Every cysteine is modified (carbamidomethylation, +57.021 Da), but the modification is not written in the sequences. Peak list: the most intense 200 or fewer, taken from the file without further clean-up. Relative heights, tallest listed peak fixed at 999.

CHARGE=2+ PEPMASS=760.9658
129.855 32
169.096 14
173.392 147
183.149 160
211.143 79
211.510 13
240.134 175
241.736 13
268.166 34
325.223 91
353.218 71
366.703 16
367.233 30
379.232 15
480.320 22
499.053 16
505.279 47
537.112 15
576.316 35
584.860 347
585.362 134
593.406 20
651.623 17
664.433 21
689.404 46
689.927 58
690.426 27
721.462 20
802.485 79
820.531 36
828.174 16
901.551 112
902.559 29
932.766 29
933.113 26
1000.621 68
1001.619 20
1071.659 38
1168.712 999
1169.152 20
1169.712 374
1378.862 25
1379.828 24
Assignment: AAPIPAVVILAGVMAK (99%)
PTMs: none
Error: +0.7 ppm
Matched intensity: 86%
Backbone bonds with an ion: 10 of 15
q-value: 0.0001
Observed mass: 1519.917 Da
Annotated peaks:
ion	m/z
y5	505.28
y6	576.32
y7	689.40
y8	802.49
y9	901.55
y10	1000.62
y11	1071.66
y12	1168.71
y12²⁺	584.86
y14²⁺	689.93
b3	240.13
b4	353.22
a4	325.22
int. AP	169.10
int. PI-CO	183.15
int. PI	211.14
int. PAV	268.17
int. PAVV	367.23
int. APIP	379.23
int. PAVVI	480.32
y12²⁺ isotope	585.36
y14²⁺ isotope	690.43
y9 isotope	902.56
y10 isotope	1001.62
y12 isotope	1169.71

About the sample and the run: The origin of the sample is Ferrimicrobium acidiphilum DSM 19497. Experimental condition: run type: fraction series; strain: DSM 19497; material: cells; fraction: basic reverse phase fraction 10. The proteins underwent trypsin digestion. Peptides were fragmented with HCD and the spectra were recorded on Orbitrap Fusion.